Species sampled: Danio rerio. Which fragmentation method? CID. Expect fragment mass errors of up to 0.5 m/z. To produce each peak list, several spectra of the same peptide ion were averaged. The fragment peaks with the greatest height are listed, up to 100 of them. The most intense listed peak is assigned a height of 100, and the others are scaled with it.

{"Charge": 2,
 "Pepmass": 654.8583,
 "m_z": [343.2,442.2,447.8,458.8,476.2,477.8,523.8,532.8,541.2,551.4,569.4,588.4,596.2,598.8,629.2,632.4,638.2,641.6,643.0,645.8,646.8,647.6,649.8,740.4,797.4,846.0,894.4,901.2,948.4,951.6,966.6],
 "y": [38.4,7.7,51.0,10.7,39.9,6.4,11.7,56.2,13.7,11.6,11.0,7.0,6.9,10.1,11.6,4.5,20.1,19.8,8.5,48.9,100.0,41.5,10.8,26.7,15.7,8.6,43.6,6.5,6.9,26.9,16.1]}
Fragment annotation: 343.2 = y3 +PAR, 442.2 = y4 +V, 740.4 = y7 +PSN, 797.4 = y8 +G, 894.4 = y9 +P, 447.8 = y9^2, 951.6 = y10 +G, 476.2 = y10^2, 532.8 = y11^2 +L, 598.8 = y12^2 +M, 569.4 = b6, 966.6 = b10, 523.8 = y11-H2O^2, 551.4 = b6-H2O, 948.4 = b10-H2O, 645.8 = p-H2O^2, 646.8 = p-NH3^2
Hits:
- LMLGPGPSNVPAR | very strong
Modifications: none; Intensity explained: 75%; Backbone bonds with an ion: 8 of 12; Order taken from the database: P7-N9, P11-R13